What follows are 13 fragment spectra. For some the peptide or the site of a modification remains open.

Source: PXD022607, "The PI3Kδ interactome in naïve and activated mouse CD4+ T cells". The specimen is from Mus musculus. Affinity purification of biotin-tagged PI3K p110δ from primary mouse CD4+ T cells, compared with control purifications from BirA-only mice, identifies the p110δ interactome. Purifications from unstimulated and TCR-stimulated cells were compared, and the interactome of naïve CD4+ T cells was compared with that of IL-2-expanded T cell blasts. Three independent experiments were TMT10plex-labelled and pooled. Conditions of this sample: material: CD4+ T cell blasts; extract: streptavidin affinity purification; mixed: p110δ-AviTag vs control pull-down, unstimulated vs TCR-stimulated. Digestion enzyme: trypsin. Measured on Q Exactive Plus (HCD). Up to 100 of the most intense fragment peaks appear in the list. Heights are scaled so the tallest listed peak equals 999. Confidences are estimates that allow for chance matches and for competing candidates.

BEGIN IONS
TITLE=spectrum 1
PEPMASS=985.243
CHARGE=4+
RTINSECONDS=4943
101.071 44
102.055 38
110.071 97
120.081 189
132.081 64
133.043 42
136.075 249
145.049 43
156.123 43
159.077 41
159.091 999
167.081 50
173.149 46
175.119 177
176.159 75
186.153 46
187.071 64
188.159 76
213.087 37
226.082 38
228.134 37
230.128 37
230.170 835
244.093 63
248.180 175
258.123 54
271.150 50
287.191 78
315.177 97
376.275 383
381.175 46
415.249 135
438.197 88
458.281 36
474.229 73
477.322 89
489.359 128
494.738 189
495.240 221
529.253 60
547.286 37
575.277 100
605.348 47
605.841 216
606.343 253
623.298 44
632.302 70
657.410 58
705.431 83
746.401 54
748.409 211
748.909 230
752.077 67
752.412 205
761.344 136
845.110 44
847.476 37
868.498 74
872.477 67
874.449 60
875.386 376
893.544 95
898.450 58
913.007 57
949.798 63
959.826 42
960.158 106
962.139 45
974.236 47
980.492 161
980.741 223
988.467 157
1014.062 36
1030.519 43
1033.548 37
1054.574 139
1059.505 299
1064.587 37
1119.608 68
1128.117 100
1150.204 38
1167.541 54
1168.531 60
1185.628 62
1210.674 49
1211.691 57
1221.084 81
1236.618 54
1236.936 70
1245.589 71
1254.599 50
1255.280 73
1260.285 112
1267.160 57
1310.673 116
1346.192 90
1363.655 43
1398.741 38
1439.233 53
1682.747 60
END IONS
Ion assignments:
y1 376.275
y2 489.359
y4 705.431
y5 868.498
y6 1054.574
y7 1210.674
y7++ 605.841
y10++ 748.409
y15++ 1128.117
y15+++ 752.412
y16++ 1185.628
y17++ 1267.160
y17+++ 845.110
y18++ 1310.673
y19++ 1346.192
y20++ 1439.233
y20+++ 959.826
b1 287.191
b2 415.249
b3 575.277
b4 632.302
b5 761.344
b6 875.386
b7 988.467
b8 1059.505
b9 1245.589
b18++ 1221.084
b21++ 1363.655
y15-NH3++ 1119.608
a3 547.286
prec-NH3++++ 980.492
internal AS 159.077
internal GE 187.071
internal EN-H2O 226.082
internal NL 228.134
internal AW-CO 230.128
internal EN 244.093
internal AW 258.123
internal ADRW 529.253
imm Q 101.071
imm E 102.055
imm C(cam) 133.043
imm Y 136.075
imm W 159.091
intact tag 230.170
y7++ isotope 606.343
y10++ isotope 748.909
y20+++ isotope 960.158
prec-NH3++++ isotope 980.741
Suggested sequence: (tmt)-GQC(cam)GENLAWASYDQ(deam)TGK(tmt)DVADRWYSEIK(tmt) via the M+2 peak
Probability: 0.90
Competing matches: -
Explained intensity: 67%
Protein match: Golgi-associated plant pathogenesis-related protein 1 (Glipr2, Q9CYL5)
Protein positions: 61-88
Species: Mus musculus

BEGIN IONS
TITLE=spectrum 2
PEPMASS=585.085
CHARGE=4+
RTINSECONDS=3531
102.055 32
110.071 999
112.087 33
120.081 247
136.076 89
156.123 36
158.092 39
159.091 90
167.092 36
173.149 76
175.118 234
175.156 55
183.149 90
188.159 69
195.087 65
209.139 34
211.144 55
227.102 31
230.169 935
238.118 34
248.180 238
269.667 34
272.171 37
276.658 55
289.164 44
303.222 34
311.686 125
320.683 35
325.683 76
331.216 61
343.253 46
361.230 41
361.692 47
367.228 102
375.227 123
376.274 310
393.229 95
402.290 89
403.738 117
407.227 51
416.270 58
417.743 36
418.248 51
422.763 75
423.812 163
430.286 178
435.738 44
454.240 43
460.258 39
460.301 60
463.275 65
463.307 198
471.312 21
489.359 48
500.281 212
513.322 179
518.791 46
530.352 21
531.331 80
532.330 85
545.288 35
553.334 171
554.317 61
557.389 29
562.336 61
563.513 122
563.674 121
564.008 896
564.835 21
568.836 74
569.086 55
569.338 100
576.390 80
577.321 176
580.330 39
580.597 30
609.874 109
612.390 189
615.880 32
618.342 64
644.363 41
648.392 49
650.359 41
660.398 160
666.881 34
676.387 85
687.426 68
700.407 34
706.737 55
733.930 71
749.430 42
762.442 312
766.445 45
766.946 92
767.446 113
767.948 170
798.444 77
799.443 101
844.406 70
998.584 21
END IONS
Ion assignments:
y1 376.274
y3 562.336
y4++ 460.301
y6++ 553.334
y7++ 609.874
y8++ 660.398
y9++ 733.930
y10++ 762.442
y11+++ 554.317
b1 331.216
b2 430.286
b3 577.321
b4 676.387
b5++ 407.227
b6++ 435.738
b3-CH4SO 513.322
b4-CH4SO 612.390
a1 303.222
a2 402.290
a4 648.392
prec-CH4SO++++ 568.836
prec-H2O++++ 580.330
imm E 102.055
imm H 110.071
imm F 120.081
intact tag 230.169
prec-CH4SO++++ isotope 569.086
prec-CH4SO++++ 2nd isotope 569.338
Suggested sequence: (tmt)-TVM(ox)VHGFTLGEK(tmt)GEK(tmt) via the M+1 peak
Probability: 0.99
Competing matches: -
Explained intensity: 45%
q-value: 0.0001
Protein match: Isoleucine--tRNA ligase, mitochondrial (Iars2, Q8BIJ6)
Protein positions: 650-664
Species: Mus musculus

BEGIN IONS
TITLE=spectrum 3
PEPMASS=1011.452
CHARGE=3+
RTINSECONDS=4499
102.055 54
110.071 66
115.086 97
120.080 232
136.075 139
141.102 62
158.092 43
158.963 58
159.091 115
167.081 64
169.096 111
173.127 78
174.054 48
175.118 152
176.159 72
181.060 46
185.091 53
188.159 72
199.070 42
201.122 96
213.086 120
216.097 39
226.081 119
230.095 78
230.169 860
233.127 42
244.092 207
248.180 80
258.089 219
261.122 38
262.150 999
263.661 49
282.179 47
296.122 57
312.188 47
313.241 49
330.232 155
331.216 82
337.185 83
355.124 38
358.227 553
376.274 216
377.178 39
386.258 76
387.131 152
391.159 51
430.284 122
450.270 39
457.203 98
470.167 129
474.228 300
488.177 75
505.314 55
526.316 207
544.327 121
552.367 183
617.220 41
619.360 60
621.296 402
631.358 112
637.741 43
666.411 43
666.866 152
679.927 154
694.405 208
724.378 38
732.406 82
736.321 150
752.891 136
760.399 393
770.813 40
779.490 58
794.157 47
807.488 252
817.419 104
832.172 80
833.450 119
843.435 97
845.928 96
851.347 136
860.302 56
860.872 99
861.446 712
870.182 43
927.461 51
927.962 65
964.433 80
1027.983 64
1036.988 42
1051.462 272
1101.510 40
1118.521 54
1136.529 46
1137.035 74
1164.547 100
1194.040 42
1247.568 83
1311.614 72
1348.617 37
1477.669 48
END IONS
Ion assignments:
y1 175.118
y2 262.150
y3 377.178
y4 474.228
y5 621.296
y6 736.321
y7 851.347
y8 964.433
y9 1051.462
y10 1164.547
y11 1311.614
b1 331.216
b2 430.284
b3 544.327
b4 631.358
b5 760.399
b6 861.446
b8 1118.521
b9 1247.568
b10 1348.617
b11 1477.669
y1-NH3 158.092
y4-NH3 457.203
b3-H2O 526.316
b6-H2O 843.435
b8-NH3 1101.510
a5 732.406
a6 833.450
internal LS-CO 173.127
internal PD-CO 185.091
internal LS 201.122
internal PD 213.086
internal EN-CO 216.097
internal EN-H2O 226.081
internal PC(cam)-CO 230.095
internal EN 244.092
internal PC(cam) 258.089
internal PC(cam)E 387.131
internal NEF 391.159
internal ETPC(cam) 488.177
internal PC(cam)ETE 617.220
imm E 102.055
imm F 120.080
intact tag 230.169
Suggested sequence: (tmt)-TVNSETPC(cam)ETENEFLSLDDFPDSR via the M+1 peak
Probability: 0.70
Competing matches: (tmt)-TVNSETPC(cam)ETEN(deam)EFLSLDDFPDSR (prob. 0.30)
Deamidation and a 13C precursor both add about 1 Da.
Protein match: Condensin-2 complex subunit H2 (Ncaph2, Q8BSP2)
Protein positions: 105-128
Species: Mus musculus

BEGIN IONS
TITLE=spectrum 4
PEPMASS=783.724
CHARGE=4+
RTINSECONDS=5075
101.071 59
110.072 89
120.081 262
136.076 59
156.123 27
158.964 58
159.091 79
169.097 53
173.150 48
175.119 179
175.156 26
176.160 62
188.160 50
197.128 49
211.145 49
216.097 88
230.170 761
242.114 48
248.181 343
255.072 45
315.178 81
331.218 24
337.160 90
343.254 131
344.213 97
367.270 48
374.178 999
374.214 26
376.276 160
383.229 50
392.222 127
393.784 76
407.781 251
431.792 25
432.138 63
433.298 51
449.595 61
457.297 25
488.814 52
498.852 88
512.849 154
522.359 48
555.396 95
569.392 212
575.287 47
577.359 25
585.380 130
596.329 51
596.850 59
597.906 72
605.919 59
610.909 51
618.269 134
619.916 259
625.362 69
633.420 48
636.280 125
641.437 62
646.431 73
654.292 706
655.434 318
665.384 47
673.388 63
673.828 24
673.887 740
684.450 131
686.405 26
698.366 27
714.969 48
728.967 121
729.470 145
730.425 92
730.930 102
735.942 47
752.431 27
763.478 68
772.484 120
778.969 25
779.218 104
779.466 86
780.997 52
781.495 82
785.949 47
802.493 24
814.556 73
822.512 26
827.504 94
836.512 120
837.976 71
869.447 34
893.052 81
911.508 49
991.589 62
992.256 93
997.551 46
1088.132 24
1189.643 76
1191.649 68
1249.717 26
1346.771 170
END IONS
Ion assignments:
y1 376.276
y2++ 367.270
y3++ 431.792
y4++ 488.814
y6++ 596.850
y7 1249.717
y7++ 625.362
y8 1346.771
y8++ 673.887
y8+++ 449.595
y9++ 730.425
y11++ 837.976
y12++ 911.508
y14++ 997.551
b1 344.213
b2 457.297
b3 814.556
b3++ 407.781
b5++ 512.849
b6++ 569.392
b7++ 619.916
b8++ 655.434
b9++ 728.967
b10++ 772.484
b11++ 836.512
b12++ 893.052
y10-NH3++ 785.949
b7-H2O++ 610.909
b8-H2O++ 646.431
b10-H2O++ 763.478
b11-H2O++ 827.504
prec-H2O++++ 778.969
prec-NH3++++ 779.218
internal PGS 242.114
imm Q 101.071
imm F 120.081
intact tag 230.170
b9++ isotope 729.470
y9++ isotope 730.930
prec-NH3++++ isotope 779.466
Suggested sequence: (tmt)-NIK(tmt)PLLTAFSQLPGSENEK(tmt)K(tmt) via the M+1 peak
Probability: 0.99
Competing matches: -
Explained intensity: 49%
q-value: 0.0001
Protein match: THO complex subunit 1 (Thoc1, Q8R3N6)
Protein positions: 29-48
Species: Mus musculus

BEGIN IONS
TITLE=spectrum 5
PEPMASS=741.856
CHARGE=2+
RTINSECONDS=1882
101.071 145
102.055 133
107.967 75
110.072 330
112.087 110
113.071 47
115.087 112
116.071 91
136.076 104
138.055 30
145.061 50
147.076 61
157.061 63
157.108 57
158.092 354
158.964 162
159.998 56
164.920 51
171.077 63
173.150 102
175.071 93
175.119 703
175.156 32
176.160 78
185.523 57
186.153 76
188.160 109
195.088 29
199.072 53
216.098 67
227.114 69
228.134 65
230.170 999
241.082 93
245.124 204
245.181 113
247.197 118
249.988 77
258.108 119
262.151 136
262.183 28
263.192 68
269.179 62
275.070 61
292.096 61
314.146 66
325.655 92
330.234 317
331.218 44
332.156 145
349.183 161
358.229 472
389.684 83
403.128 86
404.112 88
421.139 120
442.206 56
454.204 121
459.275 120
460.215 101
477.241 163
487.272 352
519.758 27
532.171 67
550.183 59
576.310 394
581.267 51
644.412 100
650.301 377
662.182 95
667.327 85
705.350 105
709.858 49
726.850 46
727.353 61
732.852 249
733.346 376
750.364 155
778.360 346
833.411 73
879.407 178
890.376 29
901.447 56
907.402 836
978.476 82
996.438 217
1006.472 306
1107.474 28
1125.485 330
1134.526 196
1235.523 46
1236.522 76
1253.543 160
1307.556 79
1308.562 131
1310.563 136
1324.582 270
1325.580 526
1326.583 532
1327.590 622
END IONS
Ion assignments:
y1 175.119
y2 262.151
y3 349.183
y4 477.241
y5 576.310
y6 705.350
y7 833.411
y8 996.438
y9 1125.485
b1 358.229
b2 487.272
b3 650.301
b4 778.360
b5 907.402
b6 1006.472
b7 1134.526
y1-H2O 157.108
y1-NH3 158.092
y2-NH3 245.124
y3-NH3 332.156
y4-NH3 460.215
y9-H2O 1107.474
b5-NH3 890.376
a1 330.234
a2 459.275
a4 750.364
a5 879.407
a6 978.476
prec-H2O++ 732.852
prec-NH3++ 733.346
internal SS-CO 147.076
internal SS-H2O 157.061
internal SS 175.071
internal QS 216.098
internal VQ 228.134
internal QE 258.108
internal M(diox)Q 292.096
internal EM(diox)Q-H2O 403.128
internal EM(diox)Q 421.139
internal EM(diox)QE 550.183
imm Q 101.071
imm E 102.055
imm R-NH3 112.087
intact tag 230.170
Suggested sequence: (tmt)-QEM(diox)QEVQSSR
Probability: 0.90
Competing matches: -
Explained intensity: 61%
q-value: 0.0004
Protein match: Heterogeneous nuclear ribonucleoproteins A2/B1 (Hnrnpa2b1, O88569)
Protein positions: 191-200
Species: Mus musculus

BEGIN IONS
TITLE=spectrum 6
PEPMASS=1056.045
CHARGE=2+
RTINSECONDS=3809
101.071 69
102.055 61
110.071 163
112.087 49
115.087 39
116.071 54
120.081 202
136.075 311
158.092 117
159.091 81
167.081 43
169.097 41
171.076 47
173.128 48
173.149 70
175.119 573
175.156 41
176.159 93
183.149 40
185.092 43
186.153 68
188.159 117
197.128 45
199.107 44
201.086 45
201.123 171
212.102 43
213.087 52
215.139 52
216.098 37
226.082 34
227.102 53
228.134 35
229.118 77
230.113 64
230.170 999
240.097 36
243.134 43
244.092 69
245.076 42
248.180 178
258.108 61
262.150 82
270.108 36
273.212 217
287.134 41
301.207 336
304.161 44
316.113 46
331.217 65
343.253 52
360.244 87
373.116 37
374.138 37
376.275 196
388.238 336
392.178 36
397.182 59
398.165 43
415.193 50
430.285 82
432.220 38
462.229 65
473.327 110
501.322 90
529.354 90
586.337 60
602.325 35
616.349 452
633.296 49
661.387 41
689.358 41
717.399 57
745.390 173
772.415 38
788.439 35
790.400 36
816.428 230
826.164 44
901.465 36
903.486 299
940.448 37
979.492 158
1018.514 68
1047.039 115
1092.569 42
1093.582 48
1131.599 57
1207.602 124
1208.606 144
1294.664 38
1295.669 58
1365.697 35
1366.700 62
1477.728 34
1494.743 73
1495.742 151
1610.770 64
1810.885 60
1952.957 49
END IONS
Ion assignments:
y1 175.119
y2 304.161
y3 432.220
y5 602.325
y6 689.358
y7 790.400
y8 903.486
y9 1018.514
y10 1131.599
y11 1294.664
y12 1365.697
y13 1494.743
b1 301.207
b2 388.238
b3 501.322
b4 616.349
b5 745.390
b6 816.428
b7 979.492
b8 1092.569
b9 1207.602
y1-NH3 158.092
y2-NH3 287.134
y3-NH3 415.193
a1 273.212
a2 360.244
a3 473.327
a5 717.399
a6 788.439
prec-NH3++ 1047.039
internal SI-CO 173.128
internal LT-H2O 197.128
internal EA 201.086
internal SI 201.123
internal LT 215.139
internal VQ 228.134
internal ID 229.118
internal QE-CO 230.113
internal QE-H2O 240.097
internal DE 245.076
internal QE 258.108
internal DEA 316.113
internal YID 392.178
imm Q 101.071
imm E 102.055
imm R-NH3 112.087
imm Y 136.075
intact tag 230.170
b8 isotope 1093.582
b9 isotope 1208.606
y11 isotope 1295.669
y12 isotope 1366.700
y13 isotope 1495.742
Suggested sequence: (tmt)-ASIDEAYIDLTSAVQER via the M+1 peak
Probability: 0.99
Competing matches: -
Explained intensity: 69%
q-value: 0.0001
Protein match: DNA polymerase eta (Polh, Q9JJN0)
Protein positions: 112-128
Species: Mus musculus

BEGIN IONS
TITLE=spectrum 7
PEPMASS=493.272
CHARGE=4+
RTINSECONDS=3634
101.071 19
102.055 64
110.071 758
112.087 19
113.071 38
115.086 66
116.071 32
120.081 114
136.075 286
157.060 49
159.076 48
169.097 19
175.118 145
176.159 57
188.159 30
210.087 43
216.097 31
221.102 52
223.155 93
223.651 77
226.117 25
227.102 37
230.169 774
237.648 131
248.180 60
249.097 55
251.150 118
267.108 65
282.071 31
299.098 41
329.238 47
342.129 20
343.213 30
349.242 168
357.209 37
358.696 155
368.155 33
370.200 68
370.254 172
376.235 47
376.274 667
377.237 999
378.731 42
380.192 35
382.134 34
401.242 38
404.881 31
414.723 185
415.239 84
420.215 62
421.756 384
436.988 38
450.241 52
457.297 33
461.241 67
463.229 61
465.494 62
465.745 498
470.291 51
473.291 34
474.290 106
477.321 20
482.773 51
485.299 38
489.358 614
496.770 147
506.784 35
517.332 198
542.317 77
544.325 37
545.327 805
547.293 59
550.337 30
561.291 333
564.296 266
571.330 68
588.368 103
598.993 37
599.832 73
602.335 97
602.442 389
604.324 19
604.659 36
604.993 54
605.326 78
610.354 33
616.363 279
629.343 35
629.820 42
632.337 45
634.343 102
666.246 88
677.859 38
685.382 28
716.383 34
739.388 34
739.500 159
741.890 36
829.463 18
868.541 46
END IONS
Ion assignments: none
Suggested sequence: unknown

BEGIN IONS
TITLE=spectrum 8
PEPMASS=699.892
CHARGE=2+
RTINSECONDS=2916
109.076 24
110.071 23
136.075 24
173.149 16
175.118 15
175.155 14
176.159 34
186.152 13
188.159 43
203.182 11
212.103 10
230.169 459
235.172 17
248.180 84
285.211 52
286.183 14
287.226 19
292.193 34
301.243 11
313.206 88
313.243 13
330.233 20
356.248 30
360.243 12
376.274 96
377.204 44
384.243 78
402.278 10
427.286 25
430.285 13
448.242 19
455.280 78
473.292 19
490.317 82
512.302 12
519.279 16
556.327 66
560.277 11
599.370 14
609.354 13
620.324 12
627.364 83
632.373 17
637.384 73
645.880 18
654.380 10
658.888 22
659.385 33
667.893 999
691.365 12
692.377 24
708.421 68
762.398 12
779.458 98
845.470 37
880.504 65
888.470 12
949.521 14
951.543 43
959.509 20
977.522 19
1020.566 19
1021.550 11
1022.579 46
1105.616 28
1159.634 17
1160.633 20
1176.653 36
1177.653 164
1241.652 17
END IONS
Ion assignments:
y1 376.274
y2 490.317
y3 637.384
y4 708.421
y5 779.458
y6 880.504
y7 951.543
y8 1022.579
b1 377.204
b2 448.242
b3 519.279
b4 620.324
b5 691.365
b6 762.398
y2-NH3 473.292
b2-CH4SO 384.243
b3-CH4SO 455.280
b4-CH4SO 556.327
b5-CH4SO 627.364
b7-CH4SO 845.470
b8-CH4SO 959.509
prec-CH4SO++ 667.893
intact tag 230.169
Suggested sequence: (tmt)-M(ox)AATAAFNK(tmt)
Probability: 0.99
Competing matches: -
Explained intensity: 68%
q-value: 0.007

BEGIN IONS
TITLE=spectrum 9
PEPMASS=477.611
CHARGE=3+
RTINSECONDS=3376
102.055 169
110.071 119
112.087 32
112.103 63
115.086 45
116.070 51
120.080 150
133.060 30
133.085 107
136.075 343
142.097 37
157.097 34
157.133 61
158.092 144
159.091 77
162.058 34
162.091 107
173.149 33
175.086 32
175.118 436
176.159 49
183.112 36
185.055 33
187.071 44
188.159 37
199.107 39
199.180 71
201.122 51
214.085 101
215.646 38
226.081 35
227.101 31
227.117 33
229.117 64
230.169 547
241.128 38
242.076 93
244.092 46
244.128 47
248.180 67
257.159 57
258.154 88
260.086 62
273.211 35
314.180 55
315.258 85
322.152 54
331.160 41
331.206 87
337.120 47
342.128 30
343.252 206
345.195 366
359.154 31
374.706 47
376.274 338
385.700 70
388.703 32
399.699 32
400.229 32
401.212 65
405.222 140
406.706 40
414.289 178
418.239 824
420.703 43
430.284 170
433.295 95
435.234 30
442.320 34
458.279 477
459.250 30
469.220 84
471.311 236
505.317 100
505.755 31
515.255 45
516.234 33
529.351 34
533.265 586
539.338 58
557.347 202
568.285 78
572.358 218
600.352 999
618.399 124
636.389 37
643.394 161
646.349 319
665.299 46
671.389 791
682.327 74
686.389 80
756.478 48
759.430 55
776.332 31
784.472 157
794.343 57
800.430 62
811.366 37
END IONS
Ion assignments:
y1 175.118
y3 331.206
y4 418.239
y5 533.265
y6 646.349
y7 759.430
b1 343.252
b2 414.289
b3 471.311
b4 600.352
b5 671.389
b6 784.472
y1-NH3 158.092
y2-NH3 257.159
y3-NH3 314.180
y4-H2O 400.229
y4-NH3 401.212
y5-H2O 515.255
y5-NH3 516.234
a1 315.258
a4 572.358
a5 643.394
a6 756.478
internal GV 157.097
internal GE 187.071
internal LD-CO 201.122
internal LD 229.117
internal DSG-H2O 242.076
internal SGV 244.128
internal DSG 260.086
internal DSGV 359.154
imm E 102.055
imm R-NH3 112.087
intact tag 230.169
Suggested sequence: (tmt)-LAGEALLDSGVR via the M+1 peak
Probability: 0.99
Competing matches: -
Explained intensity: 57%
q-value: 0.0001
Protein match: Ubiquitin-associated and SH3 domain-containing protein A (Ubash3a, Q3V3E1)
Protein positions: 426-437
Species: Mus musculus

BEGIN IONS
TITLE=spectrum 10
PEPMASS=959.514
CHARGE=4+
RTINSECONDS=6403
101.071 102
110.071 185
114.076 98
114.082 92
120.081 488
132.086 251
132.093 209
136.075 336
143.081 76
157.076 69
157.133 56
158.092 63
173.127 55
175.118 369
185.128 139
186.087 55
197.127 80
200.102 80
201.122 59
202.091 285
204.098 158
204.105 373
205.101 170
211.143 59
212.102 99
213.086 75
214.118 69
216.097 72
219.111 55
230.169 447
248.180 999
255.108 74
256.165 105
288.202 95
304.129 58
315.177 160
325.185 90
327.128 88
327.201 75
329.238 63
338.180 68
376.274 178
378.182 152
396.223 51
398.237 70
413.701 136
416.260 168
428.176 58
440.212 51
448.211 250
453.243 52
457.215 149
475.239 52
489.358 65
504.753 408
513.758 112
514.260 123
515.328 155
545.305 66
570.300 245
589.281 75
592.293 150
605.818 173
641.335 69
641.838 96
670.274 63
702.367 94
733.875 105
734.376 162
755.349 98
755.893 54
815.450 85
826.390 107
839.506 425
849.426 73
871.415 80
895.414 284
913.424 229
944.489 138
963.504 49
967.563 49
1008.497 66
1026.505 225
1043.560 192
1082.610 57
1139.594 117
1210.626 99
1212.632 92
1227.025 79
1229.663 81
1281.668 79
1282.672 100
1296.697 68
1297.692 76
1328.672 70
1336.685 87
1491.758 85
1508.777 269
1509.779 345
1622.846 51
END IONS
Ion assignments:
y1 175.118
y2 288.202
y3 416.260
y4 515.328
y7 839.506
y8 967.563
y11 1296.697
y13 1508.777
b3 592.293
b4 755.349
b5 826.390
b6 913.424
b7 1026.505
b8 1139.594
b9 1210.626
b10 1281.668
y1-NH3 158.092
y13-NH3 1491.758
b6-CH4SO 849.426
b6-H2O 895.414
b7-H2O 1008.497
internal AAA 214.118
internal LAA 256.165
internal PNI 325.185
internal PDN 327.128
internal NIV 327.201
internal PDNT 428.176
internal LPDN 440.212
internal QPNI 453.243
internal PDNTNQ 670.274
imm Q 101.071
imm F 120.081
imm Y 136.075
intact tag 230.169
b10 isotope 1282.672
y11 isotope 1297.692
y13 isotope 1509.779
Suggested sequence: (tmt)-M(ox)SQYASLLAAQGSIAAALAFLPDNTNQPNIVQLR via the M+3 peak
Probability: 0.90
Competing matches: -
Explained intensity: 41%
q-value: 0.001
Protein match: Protein transport protein Sec31A (Sec31a, Q3UPL0)
Protein positions: 749-782
Species: Mus musculus

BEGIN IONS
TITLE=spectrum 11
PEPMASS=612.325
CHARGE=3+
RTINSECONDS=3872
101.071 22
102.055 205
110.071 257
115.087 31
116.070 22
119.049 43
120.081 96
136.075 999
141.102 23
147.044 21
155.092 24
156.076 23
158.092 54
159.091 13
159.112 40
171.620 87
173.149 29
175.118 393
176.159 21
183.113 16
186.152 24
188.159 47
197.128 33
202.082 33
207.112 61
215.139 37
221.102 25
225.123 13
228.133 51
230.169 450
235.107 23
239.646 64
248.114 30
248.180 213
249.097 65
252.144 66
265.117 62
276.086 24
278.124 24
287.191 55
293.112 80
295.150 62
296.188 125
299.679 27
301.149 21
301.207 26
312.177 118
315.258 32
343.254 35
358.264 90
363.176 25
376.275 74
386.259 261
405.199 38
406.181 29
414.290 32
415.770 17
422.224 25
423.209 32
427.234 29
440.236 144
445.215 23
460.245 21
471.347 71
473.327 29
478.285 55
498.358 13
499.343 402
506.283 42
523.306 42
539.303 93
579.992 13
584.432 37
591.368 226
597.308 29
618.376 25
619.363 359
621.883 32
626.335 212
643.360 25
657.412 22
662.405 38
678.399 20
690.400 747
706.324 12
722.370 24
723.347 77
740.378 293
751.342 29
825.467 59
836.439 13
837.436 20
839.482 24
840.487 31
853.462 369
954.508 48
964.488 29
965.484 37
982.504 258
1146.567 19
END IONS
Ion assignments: none
Suggested sequence: no reliable match

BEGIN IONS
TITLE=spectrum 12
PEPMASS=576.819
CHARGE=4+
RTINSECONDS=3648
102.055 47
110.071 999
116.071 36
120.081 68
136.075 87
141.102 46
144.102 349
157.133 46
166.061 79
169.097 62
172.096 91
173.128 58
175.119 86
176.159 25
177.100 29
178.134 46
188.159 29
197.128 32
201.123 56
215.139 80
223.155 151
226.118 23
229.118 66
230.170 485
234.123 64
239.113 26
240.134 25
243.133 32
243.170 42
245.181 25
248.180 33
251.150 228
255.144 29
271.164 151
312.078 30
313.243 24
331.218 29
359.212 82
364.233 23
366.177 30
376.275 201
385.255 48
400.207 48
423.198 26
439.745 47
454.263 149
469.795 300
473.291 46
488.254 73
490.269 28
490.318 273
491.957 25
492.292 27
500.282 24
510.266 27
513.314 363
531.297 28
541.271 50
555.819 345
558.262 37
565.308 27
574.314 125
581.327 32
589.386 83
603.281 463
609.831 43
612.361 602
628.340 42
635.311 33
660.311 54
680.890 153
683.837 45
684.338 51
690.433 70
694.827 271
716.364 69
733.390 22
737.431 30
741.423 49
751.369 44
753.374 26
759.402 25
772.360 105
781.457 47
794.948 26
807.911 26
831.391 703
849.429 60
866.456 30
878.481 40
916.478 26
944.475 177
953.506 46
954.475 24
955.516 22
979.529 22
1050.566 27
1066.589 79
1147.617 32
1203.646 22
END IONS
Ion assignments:
y1 376.275
y2 490.318
y3 589.386
y4 690.433
y8++ 555.819
y9++ 612.361
y10++ 680.890
y10+++ 454.263
y11++ 737.431
y11+++ 491.957
y12++ 794.948
b1 359.212
b2 488.254
b3 603.281
b4 716.364
b5 831.391
b6 944.475
b7++ 541.271
b10++ 694.827
b11++ 751.369
b12++ 807.911
y2-NH3 473.291
b13-H2O++ 849.429
a1 331.218
a6 916.478
internal TV-CO 173.128
internal LT-H2O 197.128
internal TV 201.123
internal LT 215.139
internal LH-CO 223.155
internal DI 229.118
internal LH 251.150
internal LHL 364.233
internal DLH 366.177
imm E 102.055
imm H 110.071
intact tag 230.170
y11+++ isotope 492.292
Suggested sequence: (tmt)-EEDIDLHLGDILTVNK(tmt) with a sodium ion in place of a proton (+21.982 Da); the site is not settled
Probability: 0.90
Competing matches: -
Protein match: Phosphatidylinositol 3-kinase regulatory subunit alpha (Pik3r1, P26450)
Protein positions: 19-34
Species: Mus musculus

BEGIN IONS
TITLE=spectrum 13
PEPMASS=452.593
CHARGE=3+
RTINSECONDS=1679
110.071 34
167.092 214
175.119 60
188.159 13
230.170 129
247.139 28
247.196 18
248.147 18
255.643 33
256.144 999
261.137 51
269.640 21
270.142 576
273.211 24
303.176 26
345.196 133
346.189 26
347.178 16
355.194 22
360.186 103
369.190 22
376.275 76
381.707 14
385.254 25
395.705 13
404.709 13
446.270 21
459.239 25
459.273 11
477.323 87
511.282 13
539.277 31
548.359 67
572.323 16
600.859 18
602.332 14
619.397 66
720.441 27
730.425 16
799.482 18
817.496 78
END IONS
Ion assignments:
y1 376.275
y2 477.323
y3 548.359
y4 619.397
y5 720.441
y6 817.496
b1 345.196
b2 539.277
b2++ 270.142
b4++ 369.190
b5++ 404.709
y6-H2O 799.482
b2-H2O++ 261.137
b4-H2O++ 360.186
b5-H2O++ 395.705
a2 511.282
imm H 110.071
intact tag 230.170
Suggested sequence: (tmt)-DH(cam)PTAATK(tmt)
Probability: 0.75
Competing matches: -